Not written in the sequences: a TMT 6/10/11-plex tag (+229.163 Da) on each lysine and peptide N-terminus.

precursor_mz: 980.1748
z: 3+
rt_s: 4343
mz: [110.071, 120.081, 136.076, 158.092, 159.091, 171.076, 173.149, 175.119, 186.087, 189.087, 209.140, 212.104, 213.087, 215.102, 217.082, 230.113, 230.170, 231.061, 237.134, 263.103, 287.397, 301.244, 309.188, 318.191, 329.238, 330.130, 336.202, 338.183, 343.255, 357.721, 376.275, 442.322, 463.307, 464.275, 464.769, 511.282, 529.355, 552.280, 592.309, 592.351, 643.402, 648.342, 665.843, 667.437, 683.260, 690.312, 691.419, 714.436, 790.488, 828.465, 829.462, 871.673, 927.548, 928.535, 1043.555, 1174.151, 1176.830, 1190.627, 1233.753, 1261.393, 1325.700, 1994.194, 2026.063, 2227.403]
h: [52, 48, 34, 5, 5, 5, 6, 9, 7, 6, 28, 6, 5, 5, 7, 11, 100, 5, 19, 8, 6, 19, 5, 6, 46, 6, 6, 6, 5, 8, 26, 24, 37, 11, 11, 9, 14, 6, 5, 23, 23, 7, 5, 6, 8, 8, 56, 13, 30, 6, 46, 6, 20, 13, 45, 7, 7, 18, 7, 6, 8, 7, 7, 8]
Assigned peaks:
376.275: y1 +K
463.307: y2 +S
592.351: y3 +E
691.419: y4 +V
790.488: y5 +V
927.548: y6 +H
464.275: y6(2+)
329.238: b1 +V
442.322: b2 +I
529.355: b3 +S
643.402: b4 +N
714.436: b5 +A
829.462: b6 +D
928.535: b7 +V
1043.555: b8 +D
1190.627: b9 +F
301.244: a1
158.092: int(NA-CO)
186.087: int(NA)
189.087: int(DT-CO)
209.140: int(VH-CO)
215.102: int(DV)
217.082: int(DT)
231.061: int(DD)
237.134: int(VH)
263.103: int(DF)
330.130: int(DVD)
336.202: int(VHV)
338.183: int(TVH)
110.071: imm(H)
120.081: imm(F)
136.076: imm(Y)
230.170: whole tag
Likeliest peptide: VISNADVDFYIDDDTVHVVESK (prob. 99%)
PTMs: only the fixed ones | Elemental formula: C125[13C]8H206N28[15N]2O44 | Precursor mass error: +0.4 ppm | Intensity explained: 79% | Bond coverage: 15 of 21 | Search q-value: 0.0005 | Organism: Pisum sativum | Order taken from the database: Y10-V16

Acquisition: Source organism: Lathyrus oleraceus subsp. oleraceus. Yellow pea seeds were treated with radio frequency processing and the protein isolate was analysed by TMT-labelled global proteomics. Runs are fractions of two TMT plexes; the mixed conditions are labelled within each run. Recorded for this sample: material: seed protein isolate. The enzyme used for digestion was trypsin. Which instrument and fragmentation? Q Exactive and HCD.